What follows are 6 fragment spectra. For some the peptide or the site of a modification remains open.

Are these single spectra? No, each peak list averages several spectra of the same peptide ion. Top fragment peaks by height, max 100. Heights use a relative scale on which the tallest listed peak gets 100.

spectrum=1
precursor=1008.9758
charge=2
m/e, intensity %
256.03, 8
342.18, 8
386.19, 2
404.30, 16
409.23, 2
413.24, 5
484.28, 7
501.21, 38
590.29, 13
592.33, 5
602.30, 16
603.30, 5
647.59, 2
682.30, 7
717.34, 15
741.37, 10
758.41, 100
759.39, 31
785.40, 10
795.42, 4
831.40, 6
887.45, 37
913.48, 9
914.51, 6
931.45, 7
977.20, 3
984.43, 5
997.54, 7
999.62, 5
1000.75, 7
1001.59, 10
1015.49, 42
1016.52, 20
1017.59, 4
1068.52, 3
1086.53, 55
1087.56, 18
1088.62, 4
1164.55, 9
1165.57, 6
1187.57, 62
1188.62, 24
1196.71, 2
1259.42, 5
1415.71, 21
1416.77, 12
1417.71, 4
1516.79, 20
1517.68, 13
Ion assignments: 404.30 is y3 | 590.29 is y4 | 758.41 is y6 | 887.45 is y7 | 1015.49 is y8 | 1086.53 is y9 | 1187.57 is y10 | 1415.71 is y12 | 1516.79 is y13 | 256.03 is b2 | 501.21 is b4 | 602.30 is b5 | 717.34 is b6 | 931.45 is b8 | 386.19 is y3-18 | 741.37 is y6-17 | 997.54 is y8-18 | 1068.52 is y9-18 | 484.28 is b4-17 | 913.48 is b8-18 | 984.43 is b9-18 | 342.18 is a3 | 603.30 is b5 isotope | 759.39 is y6 isotope | 1016.52 is y8 isotope | 1087.56 is y9 isotope | 1188.62 is y10 isotope | 1416.77 is y12 isotope | 1517.68 is y13 isotope
Peptide: [Acetyl]-VNNMTDLTAQEPAWQTR
Confidence: firm
Modified residues: acetylation on the N-terminus
Molecular formula: C85H133N25O30S
Order taken from the database: V1-N2, N3-M4, P12-A13, Q15-R17

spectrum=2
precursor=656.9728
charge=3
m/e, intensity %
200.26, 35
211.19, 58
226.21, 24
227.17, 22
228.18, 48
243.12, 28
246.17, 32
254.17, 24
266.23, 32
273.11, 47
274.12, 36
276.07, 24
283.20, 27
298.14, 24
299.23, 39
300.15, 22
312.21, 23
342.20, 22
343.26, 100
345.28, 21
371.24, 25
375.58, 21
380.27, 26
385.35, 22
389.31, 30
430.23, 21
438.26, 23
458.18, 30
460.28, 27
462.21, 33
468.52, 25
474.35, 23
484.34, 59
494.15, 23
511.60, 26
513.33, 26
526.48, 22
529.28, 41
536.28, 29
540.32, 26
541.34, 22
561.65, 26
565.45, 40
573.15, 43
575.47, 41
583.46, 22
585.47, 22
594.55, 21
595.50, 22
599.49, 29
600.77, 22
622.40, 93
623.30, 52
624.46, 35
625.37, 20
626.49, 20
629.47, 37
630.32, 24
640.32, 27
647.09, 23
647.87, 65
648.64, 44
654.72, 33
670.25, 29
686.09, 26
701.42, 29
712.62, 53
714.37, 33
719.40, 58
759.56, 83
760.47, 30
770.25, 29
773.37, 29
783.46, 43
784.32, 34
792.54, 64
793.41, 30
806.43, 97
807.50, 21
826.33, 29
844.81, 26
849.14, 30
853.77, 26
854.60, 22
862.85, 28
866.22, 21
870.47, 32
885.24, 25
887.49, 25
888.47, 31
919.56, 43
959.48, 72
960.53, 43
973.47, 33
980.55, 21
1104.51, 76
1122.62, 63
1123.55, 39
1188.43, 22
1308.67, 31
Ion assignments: 266.23 is y2 | 468.52 is y4 | 565.45 is y5 | 622.40 is y6 | 759.56 is y7 | 888.47 is y8 | 959.48 is y9 | 1122.62 is y10 | 1308.67 is y11 | 654.72 is y11^2+ | 712.62 is y12^2+ | 792.54 is y13^2+ | 849.14 is y14^2+ | 273.11 is b3 | 380.27 is y3-17 or y7^2+ | 760.47 is y7 isotope | 960.53 is y9 isotope | 1123.55 is y10 isotope
Peptide: SANLC[Carbamidomethyl]DWYAEHGPAML[Label:13C(6)]K
Confidence: firm
Modified residues: carbamidomethylation on C5 and a heavy SILAC label on L16
Molecular formula: C80[13C]6H127N23O26S2
Source protein: Succinate semialdehyde dehydrogenase [NAD(P)+] Sad (sad, P76149)
Order taken from the database: S1-N3, A14-M15, L16-K17

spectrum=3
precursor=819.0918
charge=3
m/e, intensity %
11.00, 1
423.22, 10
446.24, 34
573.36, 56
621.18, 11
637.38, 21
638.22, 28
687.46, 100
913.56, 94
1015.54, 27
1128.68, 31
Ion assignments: 913.56 is y8 | 1128.68 is y10 | 573.36 is b6 | 446.24 is a5
Peptide: SSGELVTLTPNNNNTVQPVALMR
Confidence: tentative

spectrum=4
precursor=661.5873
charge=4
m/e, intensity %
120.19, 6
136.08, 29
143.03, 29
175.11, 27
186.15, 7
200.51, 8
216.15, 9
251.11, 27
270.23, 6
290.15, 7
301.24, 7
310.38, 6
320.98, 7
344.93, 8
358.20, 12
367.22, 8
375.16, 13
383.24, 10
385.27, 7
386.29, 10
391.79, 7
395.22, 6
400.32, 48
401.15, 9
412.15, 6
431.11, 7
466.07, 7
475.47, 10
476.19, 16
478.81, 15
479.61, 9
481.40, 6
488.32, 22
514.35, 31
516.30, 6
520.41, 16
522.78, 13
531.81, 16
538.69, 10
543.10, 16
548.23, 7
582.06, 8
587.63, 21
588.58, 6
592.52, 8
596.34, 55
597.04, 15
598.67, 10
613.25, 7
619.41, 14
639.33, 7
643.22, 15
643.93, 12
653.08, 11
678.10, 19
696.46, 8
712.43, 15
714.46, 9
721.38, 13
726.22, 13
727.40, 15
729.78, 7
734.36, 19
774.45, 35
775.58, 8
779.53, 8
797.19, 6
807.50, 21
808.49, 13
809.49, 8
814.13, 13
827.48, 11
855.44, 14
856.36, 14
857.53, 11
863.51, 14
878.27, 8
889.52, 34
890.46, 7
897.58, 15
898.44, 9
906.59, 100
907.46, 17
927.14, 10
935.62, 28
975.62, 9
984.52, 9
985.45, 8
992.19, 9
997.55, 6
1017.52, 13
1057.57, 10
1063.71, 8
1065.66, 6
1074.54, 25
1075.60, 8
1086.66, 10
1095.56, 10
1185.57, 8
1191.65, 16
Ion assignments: 175.11 is y1 | 400.32 is y3 | 514.35 is y4 | 774.45 is y6 | 889.52 is y7 | 1017.52 is y8 | 1074.54 is y9 | 270.23 is b2 | 520.41 is b4 | 619.41 is b5 | 310.38 is b5^2+ | 807.50 is b7 | 975.62 is b9 | 488.32 is b9^2+ | 531.81 is b10^2+ | 1191.65 is b11 | 596.34 is b11^2+ | 678.10 is b12^2+ | 721.38 is b13^2+ | 814.13 is b15^2+ | 935.62 is b17^2+ | 992.19 is b18^2+ | 1065.66 is b19^2+ | 1057.57 is y9-17 | 1185.57 is y10-17 | 712.43 is b13-18^2+ | 779.53 is a7 | 383.24 is b3 or y3-17 | 120.19 is immonium F | 136.08 is immonium Y | 401.15 is y3 isotope | 775.58 is y6 isotope | 808.49 is b7 isotope | 890.46 is y7 isotope | 1075.60 is y9 isotope
Peptide: RLLHVSTPASEYSQGQDLFNPQR
Confidence: firm
Modified residues: none
Molecular formula: C115H179N35O37
Source protein: Inner membrane protein YejM (yejM, P0AD27)
Order taken from the database: R1-L2, L3-H4, S6-T7, P8-A9, P21-Q22

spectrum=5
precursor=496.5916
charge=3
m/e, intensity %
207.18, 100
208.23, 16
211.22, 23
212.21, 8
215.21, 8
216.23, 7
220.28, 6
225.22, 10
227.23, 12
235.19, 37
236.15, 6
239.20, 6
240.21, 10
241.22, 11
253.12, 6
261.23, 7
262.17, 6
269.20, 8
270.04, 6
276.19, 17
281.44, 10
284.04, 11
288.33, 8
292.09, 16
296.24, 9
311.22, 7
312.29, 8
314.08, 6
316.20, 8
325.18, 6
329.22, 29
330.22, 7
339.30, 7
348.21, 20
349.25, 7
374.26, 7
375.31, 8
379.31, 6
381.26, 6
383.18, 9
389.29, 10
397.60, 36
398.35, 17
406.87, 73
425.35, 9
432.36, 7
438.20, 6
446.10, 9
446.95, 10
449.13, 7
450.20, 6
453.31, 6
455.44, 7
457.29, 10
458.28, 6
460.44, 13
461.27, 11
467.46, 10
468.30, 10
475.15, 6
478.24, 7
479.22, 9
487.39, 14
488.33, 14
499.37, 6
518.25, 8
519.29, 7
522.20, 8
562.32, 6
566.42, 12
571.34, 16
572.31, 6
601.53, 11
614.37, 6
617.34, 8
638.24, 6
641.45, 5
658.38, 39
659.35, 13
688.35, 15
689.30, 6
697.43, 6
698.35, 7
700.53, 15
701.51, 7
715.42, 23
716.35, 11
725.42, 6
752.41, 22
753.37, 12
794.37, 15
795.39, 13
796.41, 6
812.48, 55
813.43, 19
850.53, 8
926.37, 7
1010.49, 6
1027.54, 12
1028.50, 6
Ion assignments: 329.22 is y3 | 457.29 is y4 | 571.34 is y5 | 658.38 is y6 | 715.42 is y7 | 812.48 is y8 | 406.87 is y8^2+ | 1027.54 is y10 | 235.19 is b2 | 348.21 is b3 | 562.32 is b5 | 311.22 is y3-18 | 207.18 is a2 | 572.31 is y5 isotope | 716.35 is y7 isotope | 813.43 is y8 isotope | 1028.50 is y10 isotope
Peptide: SFLITNPGSNQGPR
Confidence: firm
Modified residues: none
Molecular formula: C64H102N20O21
Source protein: Alkyl hydroperoxide reductase subunit F (ahpF, P35340)
Order taken from the database: S1-F2, G12-R14

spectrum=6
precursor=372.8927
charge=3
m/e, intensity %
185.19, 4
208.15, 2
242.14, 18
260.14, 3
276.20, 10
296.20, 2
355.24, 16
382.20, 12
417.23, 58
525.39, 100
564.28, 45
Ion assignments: 417.23 is y3 | 564.28 is y4 | 242.14 is a2 | 355.24 is a3
Peptide: RLLGLFQNR
Confidence: good
Modified residues: none
Molecular formula: C50H85N17O12
Source protein: NADH-quinone oxidoreductase subunit H (nuoH, P0AFD4)
Order taken from the database: R1-L5, Q7-R9

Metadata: This one is from Escherichia coli. Peptides were fragmented with HCD. Fragment m/z values are accurate only to about 0.5.